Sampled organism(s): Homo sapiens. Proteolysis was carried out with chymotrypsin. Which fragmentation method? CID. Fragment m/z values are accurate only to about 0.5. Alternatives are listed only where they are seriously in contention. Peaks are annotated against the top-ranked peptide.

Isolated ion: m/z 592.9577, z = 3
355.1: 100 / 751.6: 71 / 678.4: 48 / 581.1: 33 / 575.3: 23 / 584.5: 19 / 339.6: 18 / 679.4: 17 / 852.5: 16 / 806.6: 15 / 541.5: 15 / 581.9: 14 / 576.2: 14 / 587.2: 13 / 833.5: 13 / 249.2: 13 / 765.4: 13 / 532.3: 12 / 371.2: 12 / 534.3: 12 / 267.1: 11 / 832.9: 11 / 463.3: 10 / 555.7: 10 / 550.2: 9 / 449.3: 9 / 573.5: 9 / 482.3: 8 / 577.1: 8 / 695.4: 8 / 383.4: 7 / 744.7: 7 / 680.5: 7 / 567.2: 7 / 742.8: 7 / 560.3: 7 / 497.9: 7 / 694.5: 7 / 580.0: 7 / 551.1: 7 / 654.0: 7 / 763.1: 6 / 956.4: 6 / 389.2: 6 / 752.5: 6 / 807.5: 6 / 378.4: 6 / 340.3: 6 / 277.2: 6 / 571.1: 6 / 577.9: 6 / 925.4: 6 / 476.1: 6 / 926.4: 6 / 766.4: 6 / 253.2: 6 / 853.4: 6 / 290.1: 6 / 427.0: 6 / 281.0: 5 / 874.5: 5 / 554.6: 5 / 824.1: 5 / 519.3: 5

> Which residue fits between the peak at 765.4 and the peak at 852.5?
The residue mass of serine (S) is 87.0, which matches the gap of 87.1.

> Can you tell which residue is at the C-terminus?
Phenylalanine, written F.

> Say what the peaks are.
y2 +SF (253.2) | y4 +TK (482.3) | y5 +V (581.1) | y6 +P (678.4) | y6++ (339.6) | y7 +S (765.4) | y8 +S (852.5) | b2 +C(cam)E (290.1) | b3 +V (389.2) | b8 (925.4) | b8++ (463.3) | b10++ +SS (550.2) | b14++ (763.1) | b15++ +S (806.6) | b3-H2O (371.2) | b10-H2O++ (541.5) | parent-H2O+++ (587.2) | y6 isotope (679.4) | y7 isotope (766.4) | y8 isotope (853.4)

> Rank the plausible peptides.
  C(cam)EVTHQGLSSPVTKSF | 0.99

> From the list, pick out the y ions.
y2, y4, y5, y6, y7 and y8.

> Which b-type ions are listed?
b2, b3, b8, b10, b14 and b15.

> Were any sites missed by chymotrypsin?
No cut occurred after L8, so the count is 1.